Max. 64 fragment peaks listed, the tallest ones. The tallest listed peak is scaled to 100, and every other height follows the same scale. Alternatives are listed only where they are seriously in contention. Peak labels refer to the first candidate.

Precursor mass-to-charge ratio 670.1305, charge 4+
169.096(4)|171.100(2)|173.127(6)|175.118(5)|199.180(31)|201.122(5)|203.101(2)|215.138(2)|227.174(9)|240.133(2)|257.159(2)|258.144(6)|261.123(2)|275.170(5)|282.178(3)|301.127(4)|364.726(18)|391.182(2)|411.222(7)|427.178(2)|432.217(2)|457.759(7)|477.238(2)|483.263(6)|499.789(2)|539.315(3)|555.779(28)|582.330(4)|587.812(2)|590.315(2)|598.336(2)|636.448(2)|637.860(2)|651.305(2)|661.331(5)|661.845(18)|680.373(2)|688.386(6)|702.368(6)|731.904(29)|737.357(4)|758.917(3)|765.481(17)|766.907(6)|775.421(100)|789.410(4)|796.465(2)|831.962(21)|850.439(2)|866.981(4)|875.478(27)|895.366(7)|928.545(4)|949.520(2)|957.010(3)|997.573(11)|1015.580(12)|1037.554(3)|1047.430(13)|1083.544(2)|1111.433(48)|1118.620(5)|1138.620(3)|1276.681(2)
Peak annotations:
275.17  y2 +QK
483.26  y4 +AH
582.33  y5 +V
796.47  y7 +TL
1118.62  y10 +PPQ
637.86  y11++ +R
688.39  y12++ +T
731.90  y13++ +S
775.42  y14++ +S
831.96  y15++ +L
875.48  y16++ +S
957.01  y17++ +Y
227.17  b2 +LL
636.45  b6
765.48  b7 +E
928.55  b8 +Y
1015.58  b9 +S
257.16  y2-H2O
258.14  y2-NH3
766.91  y14-NH3++
997.57  b9-H2O
199.18  a2
169.10  internal-PA
173.13  internal-SL-CO
201.12  internal-SL
215.14  internal-TL
282.18  internal-PAL
411.22  internal-PALE
432.22  internal-SSTR
539.32  internal-PQTLV
Leading candidate: LLKPALEYSLSSTRPPQTLVAHQK - very strong
Mods: none | Molecular formula: C121H201N33O35 | Calculated monoisotopic mass: 2676.4963 Da | Mass error: -1.3 ppm | Matched intensity: 62% | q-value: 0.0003 | Neutral mass: 2676.493 Da

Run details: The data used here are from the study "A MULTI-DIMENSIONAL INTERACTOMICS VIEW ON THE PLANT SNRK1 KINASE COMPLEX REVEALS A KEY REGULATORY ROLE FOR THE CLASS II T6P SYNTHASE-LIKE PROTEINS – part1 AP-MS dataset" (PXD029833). The sample was sourced from Arabidopsis thaliana. Protease: trypsin.